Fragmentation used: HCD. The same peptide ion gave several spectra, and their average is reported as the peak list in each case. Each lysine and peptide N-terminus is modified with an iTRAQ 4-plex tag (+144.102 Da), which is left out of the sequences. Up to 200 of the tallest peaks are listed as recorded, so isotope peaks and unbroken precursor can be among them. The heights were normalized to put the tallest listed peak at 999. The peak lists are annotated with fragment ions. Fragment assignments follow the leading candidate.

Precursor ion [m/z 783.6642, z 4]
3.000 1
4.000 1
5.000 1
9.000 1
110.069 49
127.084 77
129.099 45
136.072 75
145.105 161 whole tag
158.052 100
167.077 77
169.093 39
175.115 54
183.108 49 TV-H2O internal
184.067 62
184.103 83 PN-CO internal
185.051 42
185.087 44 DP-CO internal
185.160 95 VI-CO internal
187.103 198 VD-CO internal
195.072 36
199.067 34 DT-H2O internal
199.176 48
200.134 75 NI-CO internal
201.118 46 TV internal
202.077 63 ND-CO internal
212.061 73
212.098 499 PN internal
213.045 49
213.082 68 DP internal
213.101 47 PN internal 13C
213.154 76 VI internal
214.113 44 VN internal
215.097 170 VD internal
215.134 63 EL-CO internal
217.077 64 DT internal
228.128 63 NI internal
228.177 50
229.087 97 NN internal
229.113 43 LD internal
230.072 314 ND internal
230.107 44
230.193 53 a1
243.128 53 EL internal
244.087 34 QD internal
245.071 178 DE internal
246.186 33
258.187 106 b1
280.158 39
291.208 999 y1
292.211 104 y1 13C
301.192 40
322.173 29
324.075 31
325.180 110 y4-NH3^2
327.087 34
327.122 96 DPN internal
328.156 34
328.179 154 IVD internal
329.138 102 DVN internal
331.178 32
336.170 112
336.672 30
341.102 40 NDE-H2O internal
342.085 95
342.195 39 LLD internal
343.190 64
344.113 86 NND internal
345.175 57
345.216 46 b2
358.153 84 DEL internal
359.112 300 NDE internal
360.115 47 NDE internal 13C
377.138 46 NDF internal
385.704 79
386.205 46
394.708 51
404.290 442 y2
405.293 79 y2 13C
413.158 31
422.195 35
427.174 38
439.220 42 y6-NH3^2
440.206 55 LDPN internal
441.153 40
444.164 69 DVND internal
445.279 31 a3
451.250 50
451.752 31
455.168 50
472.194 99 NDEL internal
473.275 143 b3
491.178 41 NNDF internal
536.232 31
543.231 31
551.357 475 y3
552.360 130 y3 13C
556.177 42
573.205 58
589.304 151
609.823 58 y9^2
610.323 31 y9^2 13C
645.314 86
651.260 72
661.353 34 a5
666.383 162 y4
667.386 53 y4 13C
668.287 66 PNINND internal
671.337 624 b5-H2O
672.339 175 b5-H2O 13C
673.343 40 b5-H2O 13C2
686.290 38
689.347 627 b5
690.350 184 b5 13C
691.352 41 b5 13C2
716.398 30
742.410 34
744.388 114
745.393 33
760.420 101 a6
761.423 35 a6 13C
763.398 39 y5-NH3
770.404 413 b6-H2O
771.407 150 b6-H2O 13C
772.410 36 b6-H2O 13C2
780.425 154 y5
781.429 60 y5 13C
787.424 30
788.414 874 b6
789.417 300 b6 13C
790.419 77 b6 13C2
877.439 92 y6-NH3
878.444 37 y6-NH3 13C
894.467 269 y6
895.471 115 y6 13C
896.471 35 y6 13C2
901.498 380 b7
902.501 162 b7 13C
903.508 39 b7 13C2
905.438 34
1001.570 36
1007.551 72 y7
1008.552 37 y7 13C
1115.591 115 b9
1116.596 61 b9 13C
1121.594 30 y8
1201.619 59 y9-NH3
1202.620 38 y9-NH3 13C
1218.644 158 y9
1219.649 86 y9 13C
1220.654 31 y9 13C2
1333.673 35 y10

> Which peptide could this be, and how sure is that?
ISQDTVIVDVNDELLDPNINNDFIK
Posterior probability: 99%
Not ruled out: -

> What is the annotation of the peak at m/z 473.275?
The ion b3 gives the peak at m/z 473.275; it corresponds to the first 3 residues (ISQ), charge 1+.

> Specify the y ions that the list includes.
y1, y2, y3, y4, y5, y6, y7, y8, y9 and y10.

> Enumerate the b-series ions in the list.
b1, b2, b3, b5, b6, b7 and b9.